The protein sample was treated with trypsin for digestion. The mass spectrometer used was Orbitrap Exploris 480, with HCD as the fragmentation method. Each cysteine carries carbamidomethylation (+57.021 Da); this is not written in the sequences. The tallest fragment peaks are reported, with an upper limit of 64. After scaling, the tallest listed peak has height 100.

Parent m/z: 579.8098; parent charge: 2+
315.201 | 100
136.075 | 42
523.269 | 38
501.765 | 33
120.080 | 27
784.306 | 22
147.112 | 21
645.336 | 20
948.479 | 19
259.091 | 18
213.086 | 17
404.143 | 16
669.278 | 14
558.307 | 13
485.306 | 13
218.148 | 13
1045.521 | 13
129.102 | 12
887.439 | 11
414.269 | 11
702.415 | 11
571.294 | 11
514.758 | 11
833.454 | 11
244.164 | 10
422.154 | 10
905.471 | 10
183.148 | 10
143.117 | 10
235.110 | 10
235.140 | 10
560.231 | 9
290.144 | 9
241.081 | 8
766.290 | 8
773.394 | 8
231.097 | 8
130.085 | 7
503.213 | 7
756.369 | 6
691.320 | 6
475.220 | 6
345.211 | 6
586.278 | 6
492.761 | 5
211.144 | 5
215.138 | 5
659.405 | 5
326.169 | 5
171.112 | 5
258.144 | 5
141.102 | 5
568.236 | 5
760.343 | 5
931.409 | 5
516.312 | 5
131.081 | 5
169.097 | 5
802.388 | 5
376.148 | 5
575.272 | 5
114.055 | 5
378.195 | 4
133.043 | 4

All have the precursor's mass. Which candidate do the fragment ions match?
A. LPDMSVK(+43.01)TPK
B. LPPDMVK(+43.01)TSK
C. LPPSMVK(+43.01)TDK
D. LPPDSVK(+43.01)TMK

Best fit: A

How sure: fairly confident
Peak annotations: 147.112 y1; 244.164 y2; 345.211 y3; 516.312 y4; 702.415 y6; 833.454 y7; 948.479 y8; 1045.521 y9; 523.269 y9^2; 211.144 b2; 326.169 b3; 129.102 y1-18; 130.085 y1-17; 514.758 y9-17^2; 183.148 a2; 571.294 p-17^2